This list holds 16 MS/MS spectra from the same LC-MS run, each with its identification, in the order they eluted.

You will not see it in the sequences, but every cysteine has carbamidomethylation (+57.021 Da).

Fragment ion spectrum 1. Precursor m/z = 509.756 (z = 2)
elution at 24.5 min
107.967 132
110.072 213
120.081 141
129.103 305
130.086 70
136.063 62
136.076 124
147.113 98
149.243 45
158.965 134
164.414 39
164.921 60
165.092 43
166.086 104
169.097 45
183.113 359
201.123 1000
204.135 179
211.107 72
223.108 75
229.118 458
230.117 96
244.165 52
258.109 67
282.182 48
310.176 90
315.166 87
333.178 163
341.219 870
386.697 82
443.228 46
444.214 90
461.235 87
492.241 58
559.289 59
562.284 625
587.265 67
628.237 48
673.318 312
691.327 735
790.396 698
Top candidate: EVVETQEGK 99%
Formula: C42H71N11O18; Calculated mass: 1017.4979 Da; Protein's organism: Homo sapiens
Fragment ions: 129.10 y1-18; 130.09 y1-17; 147.11 y1; 201.12 a2; 204.14 y2; 211.11 b2-18; 229.12 b2; 258.11 internal-QE; 310.18 b3-18; 315.17 y3-18; 333.18 y3; 386.70 y7-18^2; 443.23 y4-18; 444.21 y4-17; 461.24 y4; 562.28 y5; 673.32 y6-18; 691.33 y6; 790.40 y7

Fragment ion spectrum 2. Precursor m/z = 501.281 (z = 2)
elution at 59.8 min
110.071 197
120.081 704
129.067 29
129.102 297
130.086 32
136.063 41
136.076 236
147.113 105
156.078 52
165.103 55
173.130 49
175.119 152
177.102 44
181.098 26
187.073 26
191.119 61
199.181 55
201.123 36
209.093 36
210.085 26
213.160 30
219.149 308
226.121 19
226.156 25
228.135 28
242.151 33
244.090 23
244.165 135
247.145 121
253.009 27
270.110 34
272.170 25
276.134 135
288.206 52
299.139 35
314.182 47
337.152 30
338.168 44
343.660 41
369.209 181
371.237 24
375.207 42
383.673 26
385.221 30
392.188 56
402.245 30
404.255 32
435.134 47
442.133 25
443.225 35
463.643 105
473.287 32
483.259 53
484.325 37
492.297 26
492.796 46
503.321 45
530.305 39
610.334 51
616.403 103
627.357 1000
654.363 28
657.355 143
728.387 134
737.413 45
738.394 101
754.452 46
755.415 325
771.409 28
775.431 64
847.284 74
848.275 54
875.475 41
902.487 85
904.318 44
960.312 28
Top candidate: VFQPQNLR 99%
Formula: C45H72N14O12; Calculated mass: 1000.5454 Da; Protein's organism: Homo sapiens
Fragment ions: 120.08 immonium F; 175.12 y1; 219.15 a2; 226.12 internal-QP; 228.14 internal-NL; 247.15 b2; 276.13 internal-FQ; 288.21 y2; 314.18 y5^2; 375.21 b3; 385.22 y3-17; 402.25 y3; 443.23 y7-17^2; 530.31 y4; 610.33 y5-17; 627.36 y5; 738.39 y6-17; 755.42 y6; 902.49 y7

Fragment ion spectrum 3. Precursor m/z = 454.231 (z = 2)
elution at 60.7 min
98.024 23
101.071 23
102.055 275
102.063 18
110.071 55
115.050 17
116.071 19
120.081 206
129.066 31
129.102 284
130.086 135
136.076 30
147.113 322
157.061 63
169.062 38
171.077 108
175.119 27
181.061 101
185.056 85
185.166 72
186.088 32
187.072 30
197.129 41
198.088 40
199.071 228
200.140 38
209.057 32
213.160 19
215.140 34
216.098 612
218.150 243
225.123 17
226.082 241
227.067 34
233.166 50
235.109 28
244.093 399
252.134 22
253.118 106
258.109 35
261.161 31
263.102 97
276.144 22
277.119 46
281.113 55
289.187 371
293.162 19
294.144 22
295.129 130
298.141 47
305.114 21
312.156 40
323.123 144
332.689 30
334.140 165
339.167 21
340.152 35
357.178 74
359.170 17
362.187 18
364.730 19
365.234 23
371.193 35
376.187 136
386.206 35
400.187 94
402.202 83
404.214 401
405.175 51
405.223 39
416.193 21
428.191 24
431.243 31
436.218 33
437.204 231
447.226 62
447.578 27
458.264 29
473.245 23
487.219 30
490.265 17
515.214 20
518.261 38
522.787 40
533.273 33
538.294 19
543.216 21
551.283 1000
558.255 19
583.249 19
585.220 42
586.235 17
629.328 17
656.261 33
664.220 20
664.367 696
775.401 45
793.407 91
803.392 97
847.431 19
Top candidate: NELFDAAK 99%
Formula: C40H62N10O14; Calculated mass: 906.4447 Da; Protein's organism: Homo sapiens
Fragment ions: 102.06 immonium E; 120.08 immonium F; 129.10 y1-18; 130.09 y1-17; 147.11 y1; 187.07 internal-DA; 200.14 y2-18; 216.10 a2; 218.15 y2; 226.08 b2-18; 227.07 b2-17; 233.17 internal-LF-28; 235.11 internal-FD-28; 244.09 b2; 258.11 internal-DAA; 261.16 internal-LF; 263.10 internal-FD; 276.14 y5^2; 289.19 y3; 332.69 y6^2; 334.14 internal-FDA; 339.17 b3-18; 340.15 b3-17; 357.18 b3; 376.19 internal-LFD; 386.21 y4-18; 404.21 y4; 405.18 internal-FDAA; 447.23 internal-LFDA; 487.22 b4-17; 533.27 y5-18; 551.28 y5; 664.37 y6; 775.40 y7-18; 793.41 y7

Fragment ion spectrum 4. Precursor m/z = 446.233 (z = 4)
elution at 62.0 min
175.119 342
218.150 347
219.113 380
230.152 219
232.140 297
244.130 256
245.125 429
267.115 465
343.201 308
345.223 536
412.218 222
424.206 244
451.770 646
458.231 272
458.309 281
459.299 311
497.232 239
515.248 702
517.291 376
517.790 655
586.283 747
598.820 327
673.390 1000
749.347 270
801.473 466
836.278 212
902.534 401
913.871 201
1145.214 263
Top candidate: KDVDGAYMTKVDLQAK 99%
Formula: C77H128N20O26S; Calculated mass: 1780.9029 Da; Protein's organism: Homo sapiens
Fragment ions: 218.15 y2; 230.15 y4^2; 244.13 b2; 343.20 b3; 451.77 y8^2; 458.23 b4; 459.30 y4; 497.23 b5-18; 515.25 b5; 517.29 y9^2; 586.28 b6; 598.82 y10^2; 673.39 y6; 749.35 b7; 801.47 y7; 902.53 y8

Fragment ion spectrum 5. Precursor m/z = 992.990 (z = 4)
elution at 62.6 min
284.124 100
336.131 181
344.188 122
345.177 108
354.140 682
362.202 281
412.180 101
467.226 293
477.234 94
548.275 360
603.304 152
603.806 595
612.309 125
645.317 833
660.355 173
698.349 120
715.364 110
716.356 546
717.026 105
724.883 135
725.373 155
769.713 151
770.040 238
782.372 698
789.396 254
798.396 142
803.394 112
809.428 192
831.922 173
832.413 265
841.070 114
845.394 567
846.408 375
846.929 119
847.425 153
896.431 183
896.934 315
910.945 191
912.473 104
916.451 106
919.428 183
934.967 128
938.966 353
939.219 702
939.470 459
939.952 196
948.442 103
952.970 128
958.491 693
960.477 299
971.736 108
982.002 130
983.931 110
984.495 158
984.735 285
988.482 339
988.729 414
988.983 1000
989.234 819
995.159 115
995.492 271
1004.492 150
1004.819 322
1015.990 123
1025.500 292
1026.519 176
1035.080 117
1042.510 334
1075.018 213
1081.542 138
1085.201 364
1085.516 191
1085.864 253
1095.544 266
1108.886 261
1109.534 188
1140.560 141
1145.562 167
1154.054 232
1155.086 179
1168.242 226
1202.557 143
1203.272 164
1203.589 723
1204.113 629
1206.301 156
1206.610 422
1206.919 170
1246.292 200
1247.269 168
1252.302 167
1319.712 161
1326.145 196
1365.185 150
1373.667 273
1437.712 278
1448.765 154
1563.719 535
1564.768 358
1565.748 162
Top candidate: SEHLSVRPQTALEENETQKEVPQDQHLEAPADQSK 99%
Formula: C166H266N50O63; Calculated mass: 3967.9148 Da; Protein's organism: Homo sapiens
Fragment ions: 284.12 internal-PAD; 336.13 b3-18; 344.19 y3-18; 345.18 y3-17; 354.14 b3; 362.20 y3; 467.23 b4; 477.23 y4; 548.28 y5; 603.30 y11-18^2; 603.81 b11^2; 612.31 y11^2; 645.32 y6; 660.36 b12^2; 698.35 y7-18; 716.36 y7; 717.03 y19^3; 724.88 b13^2; 769.71 b20^3; 782.37 y14^2; 789.40 b14^2; 809.43 b7; 831.92 y15^2; 841.07 y22^3; 845.39 y8; 846.41 b15^2; 896.43 y16^2; 896.93 y16^2 13C; 910.95 b16^2; 938.97 y33^4; 939.22 y33^4 13C; 939.47 y33^4 13C2; 952.97 b17-17^2; 958.49 y9; 960.48 y17^2; 988.48 precursor-18^4; 988.73 precursor-17^4; 988.98 precursor-17^4 13C; 989.23 precursor-17^4 13C2; 1004.49 b26^3; 1004.82 b26^3 13C; 1015.99 y18-17^2; 1025.50 b18^2; 1075.02 y19^2; 1085.20 b28^3; 1095.54 y10; 1108.89 b29^3; 1145.56 b20-17^2; 1154.05 b20^2; 1168.24 y31^3; 1203.59 b21^2; 1206.61 b11; 1319.71 b12; 1373.67 b24^2; 1437.71 b25^2; 1448.77 b13; 1563.72 y14

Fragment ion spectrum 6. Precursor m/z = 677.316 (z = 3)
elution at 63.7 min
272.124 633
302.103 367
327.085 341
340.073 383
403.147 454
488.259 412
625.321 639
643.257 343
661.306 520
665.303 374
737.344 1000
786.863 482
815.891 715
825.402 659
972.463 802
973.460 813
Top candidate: VGDEGVSGEEVFAEHGGQAR 90%
Formula: C84H128N26O33; Calculated mass: 2028.9137 Da; Protein's organism: Homo sapiens
Fragment ions: 272.12 b3; 403.15 internal-SGEE; 488.26 y5; 625.32 y6; 665.30 y12^2; 737.34 y14^2; 786.86 y15^2; 825.40 y8; 972.46 y9; 973.46 y9 13C

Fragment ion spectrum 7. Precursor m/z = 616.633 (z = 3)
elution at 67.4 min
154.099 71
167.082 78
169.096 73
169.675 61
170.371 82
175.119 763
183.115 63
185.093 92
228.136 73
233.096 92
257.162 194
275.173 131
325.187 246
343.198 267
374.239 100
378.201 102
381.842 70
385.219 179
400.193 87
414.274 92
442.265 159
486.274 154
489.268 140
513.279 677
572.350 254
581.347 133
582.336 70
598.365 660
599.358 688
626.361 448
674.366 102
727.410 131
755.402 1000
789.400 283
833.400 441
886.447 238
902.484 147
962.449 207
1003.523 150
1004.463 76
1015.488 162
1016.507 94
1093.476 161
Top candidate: RGDALIEMESEQDVQK 99%
Formula: C75H126N22O30S; Calculated mass: 1846.8731 Da; Protein's organism: Homo sapiens
Fragment ions: 228.14 internal-VQ; 257.16 y2-18; 275.17 y2; 374.24 y3; 378.20 b7^2; 400.19 b4; 489.27 y4; 513.28 b5; 598.37 a6; 626.36 b6; 727.41 a7; 755.40 b7; 833.40 y7; 886.45 b8; 962.45 y8; 1015.49 b9; 1093.48 y9

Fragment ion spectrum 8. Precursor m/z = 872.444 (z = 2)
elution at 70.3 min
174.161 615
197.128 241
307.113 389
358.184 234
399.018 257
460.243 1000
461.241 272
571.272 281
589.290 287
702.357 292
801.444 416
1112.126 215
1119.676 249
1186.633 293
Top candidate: ELNNSTNGIVIEPSEK 90%
Formula: C73H122N20O29; Calculated mass: 1742.8687 Da; Protein's organism: Homo sapiens
Fragment ions: 460.24 y4; 571.27 y5-18; 589.29 y5; 702.36 y6; 801.44 y7; 1186.63 y11

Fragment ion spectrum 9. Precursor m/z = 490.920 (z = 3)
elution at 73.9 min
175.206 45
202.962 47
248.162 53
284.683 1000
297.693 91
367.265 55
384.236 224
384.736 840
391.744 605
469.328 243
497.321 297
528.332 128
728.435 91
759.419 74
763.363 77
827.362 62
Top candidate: RLNIFDM(ox)M(ox)AVTK 90%
Formula: C63H107N17O19S2; Calculated mass: 1469.7371 Da; Protein's organism: Homo sapiens
Fragment ions: 248.16 y2; 384.24 b3; 469.33 a4; 497.32 b4; 759.42 b6; 763.36 y7-64; 827.36 y7

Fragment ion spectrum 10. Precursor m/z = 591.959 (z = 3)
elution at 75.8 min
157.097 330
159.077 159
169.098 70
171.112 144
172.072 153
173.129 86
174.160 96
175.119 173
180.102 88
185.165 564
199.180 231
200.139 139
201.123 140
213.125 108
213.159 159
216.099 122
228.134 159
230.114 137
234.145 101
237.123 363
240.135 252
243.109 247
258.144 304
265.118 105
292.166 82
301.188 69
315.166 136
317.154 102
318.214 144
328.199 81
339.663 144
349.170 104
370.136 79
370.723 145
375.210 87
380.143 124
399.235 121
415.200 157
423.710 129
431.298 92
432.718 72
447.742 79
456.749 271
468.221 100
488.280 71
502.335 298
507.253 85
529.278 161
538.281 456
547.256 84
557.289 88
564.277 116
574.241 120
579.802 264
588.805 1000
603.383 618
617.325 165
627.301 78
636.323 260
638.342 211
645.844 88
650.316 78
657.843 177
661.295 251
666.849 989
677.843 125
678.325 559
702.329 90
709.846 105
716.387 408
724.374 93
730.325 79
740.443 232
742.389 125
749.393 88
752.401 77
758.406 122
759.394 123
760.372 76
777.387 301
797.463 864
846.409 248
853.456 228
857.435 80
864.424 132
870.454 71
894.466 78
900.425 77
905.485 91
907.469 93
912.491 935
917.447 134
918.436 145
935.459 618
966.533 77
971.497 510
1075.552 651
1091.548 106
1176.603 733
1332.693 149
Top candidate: AGNLM(ox)SAM(ox)LHVEALER 90%
Formula: C73H124N22O25S2; Calculated mass: 1772.8549 Da; Protein's organism: Homo sapiens
Fragment ions: 175.12 y1; 243.11 b3; 399.24 y3-18; 488.28 y4; 557.29 y9^2; 617.33 y5; 636.32 y11^2; 661.30 b7; 677.84 y12-64^2; 709.85 y12^2; 716.39 y6; 853.46 y7; 966.53 y8

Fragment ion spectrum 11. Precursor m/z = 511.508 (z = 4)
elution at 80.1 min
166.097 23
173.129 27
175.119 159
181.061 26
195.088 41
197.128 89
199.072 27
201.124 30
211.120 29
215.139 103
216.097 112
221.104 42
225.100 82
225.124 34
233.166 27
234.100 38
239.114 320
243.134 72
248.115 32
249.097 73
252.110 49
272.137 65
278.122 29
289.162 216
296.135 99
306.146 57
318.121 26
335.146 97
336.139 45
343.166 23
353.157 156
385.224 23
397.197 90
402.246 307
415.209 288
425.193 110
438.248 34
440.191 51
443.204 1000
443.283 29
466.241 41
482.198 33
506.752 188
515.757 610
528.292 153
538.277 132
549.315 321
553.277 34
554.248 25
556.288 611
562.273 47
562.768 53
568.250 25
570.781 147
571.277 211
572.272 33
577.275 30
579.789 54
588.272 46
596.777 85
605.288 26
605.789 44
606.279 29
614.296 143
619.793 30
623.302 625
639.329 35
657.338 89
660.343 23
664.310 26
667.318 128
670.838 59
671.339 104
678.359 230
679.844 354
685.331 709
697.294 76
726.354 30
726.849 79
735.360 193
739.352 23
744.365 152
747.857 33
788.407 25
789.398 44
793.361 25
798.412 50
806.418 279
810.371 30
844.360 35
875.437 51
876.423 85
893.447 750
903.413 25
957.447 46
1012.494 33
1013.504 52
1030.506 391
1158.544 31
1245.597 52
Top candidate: HTGFLEISQHSQEFINR 99%
Formula: C90H135N27O28; Calculated mass: 2041.9970 Da; Protein's organism: Homo sapiens
Fragment ions: 173.13 internal-IS-28; 175.12 y1; 201.12 internal-IS; 211.12 a2; 215.14 internal-LE-28; 216.10 internal-SQ; 221.10 b2-18; 225.10 internal-HS; 225.12 internal-LE-18; 239.11 b2; 243.13 internal-LE; 272.14 y2-17; 278.12 b3-18; 289.16 y2; 296.14 b3; 306.15 internal-TGF; 335.15 internal-SQH-18; 343.17 b6^2; 353.16 internal-SQH; 385.22 y3-17; 402.25 y3; 415.21 a4; 425.19 b4-18; 440.19 internal-SQHS; 443.20 b4; 466.24 internal-ISQH; 482.20 internal-HSQE; 506.75 y8-18^2; 515.76 y8^2; 528.29 a5; 538.28 b5-18; 549.32 y4; 556.29 b5; 570.78 y9-18^2; 571.28 y9-17^2; 579.79 y9^2; 614.30 y10-18^2; 623.30 y10^2; 657.34 a6; 660.34 y5-18; 667.32 b6-18; 670.84 y11-18^2; 678.36 y5; 679.84 y11^2; 685.33 b6; 735.36 y12-18^2; 744.37 y12^2; 747.86 b13^2; 788.41 y6-18; 798.41 b7; 806.42 y6; 875.44 y7-18; 876.42 y7-17; 893.45 y7; 1012.49 y8-18; 1013.50 b9; 1030.51 y8; 1245.60 y10

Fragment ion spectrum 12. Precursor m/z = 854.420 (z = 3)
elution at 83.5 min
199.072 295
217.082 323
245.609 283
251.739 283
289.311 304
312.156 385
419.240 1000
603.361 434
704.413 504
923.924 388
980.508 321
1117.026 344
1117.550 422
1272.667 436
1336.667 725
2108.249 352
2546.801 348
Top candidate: ESIGSLQNGTHTPSTAM(ox)ETAIPFR 90%
Formula: C108H173N31O39S; Calculated mass: 2560.2228 Da; Protein's organism: Homo sapiens
Fragment ions: 199.07 b2-18; 217.08 b2; 312.16 b3-18; 419.24 y3; 603.36 y5; 704.41 y6; 1272.67 y12-64; 1336.67 y12

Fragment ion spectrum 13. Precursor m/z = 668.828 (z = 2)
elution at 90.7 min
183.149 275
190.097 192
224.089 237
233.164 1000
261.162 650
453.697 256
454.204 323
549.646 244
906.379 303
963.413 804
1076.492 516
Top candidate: FLLGPMEGSEEK 90%
Formula: C59H93N13O20S; Calculated mass: 1335.6381 Da; Protein's organism: Homo sapiens
Fragment ions: 233.16 a2; 261.16 b2; 453.70 y8^2; 906.38 y8; 963.41 y9; 1076.49 y10

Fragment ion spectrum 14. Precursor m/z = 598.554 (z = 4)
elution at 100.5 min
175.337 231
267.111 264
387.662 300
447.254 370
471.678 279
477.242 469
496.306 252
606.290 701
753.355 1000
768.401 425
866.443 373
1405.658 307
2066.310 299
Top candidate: HELFAGIKDGESLQLFEQSSR 90%
Formula: C105H163N29O35; Calculated mass: 2390.1866 Da; Protein's organism: Homo sapiens
Fragment ions: 267.11 b2; 477.24 y4; 606.29 y5; 753.36 y6; 768.40 b7; 866.44 y7

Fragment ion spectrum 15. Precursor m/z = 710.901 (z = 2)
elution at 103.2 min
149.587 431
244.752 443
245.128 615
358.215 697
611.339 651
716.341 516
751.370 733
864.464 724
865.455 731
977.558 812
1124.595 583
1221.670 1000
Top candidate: KAPFLLNFSVER 90%
Formula: C67H105N17O17; Calculated mass: 1419.7874 Da; Protein's organism: Homo sapiens
Fragment ions: 245.13 internal-PF; 358.22 internal-PFL; 611.34 y10^2; 751.37 y6; 864.46 y7; 977.56 y8; 1124.60 y9; 1221.67 y10

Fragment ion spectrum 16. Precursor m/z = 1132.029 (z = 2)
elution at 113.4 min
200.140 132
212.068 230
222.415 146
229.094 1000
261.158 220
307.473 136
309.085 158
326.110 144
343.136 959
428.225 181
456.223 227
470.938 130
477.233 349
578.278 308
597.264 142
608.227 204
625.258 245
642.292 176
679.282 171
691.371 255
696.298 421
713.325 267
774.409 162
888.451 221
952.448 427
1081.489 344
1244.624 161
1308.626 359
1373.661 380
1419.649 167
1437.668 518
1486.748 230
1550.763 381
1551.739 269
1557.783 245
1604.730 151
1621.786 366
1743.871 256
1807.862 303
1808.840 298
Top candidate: NNNIDAAIENIENM(ox)LTSENK 99%
Formula: C91H151N27O38S; Calculated mass: 2262.0434 Da; Protein's organism: Homo sapiens
Fragment ions: 212.07 b2-17; 229.09 b2; 261.16 y2; 326.11 b3-17; 343.14 b3; 428.23 a4; 456.22 b4; 477.23 y4; 578.28 y5; 625.26 b6-17; 642.29 b6; 691.37 y6; 696.30 b7-17; 713.33 b7; 774.41 y7-64; 888.45 y8-64; 952.45 y8; 1081.49 y9; 1244.62 y11-64; 1308.63 y11; 1373.66 y12-64; 1419.65 y12-18; 1437.67 y12; 1486.75 y13-64; 1550.76 y13; 1557.78 y14-64; 1604.73 y14-17; 1621.79 y14; 1807.86 y16

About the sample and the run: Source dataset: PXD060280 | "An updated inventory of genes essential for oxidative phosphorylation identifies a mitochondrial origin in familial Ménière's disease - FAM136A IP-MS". The sample was prepared from Homo sapiens. Protease used: trypsin. For these measurements the instrument was Orbitrap Exploris 480 and fragmentation was done by HCD.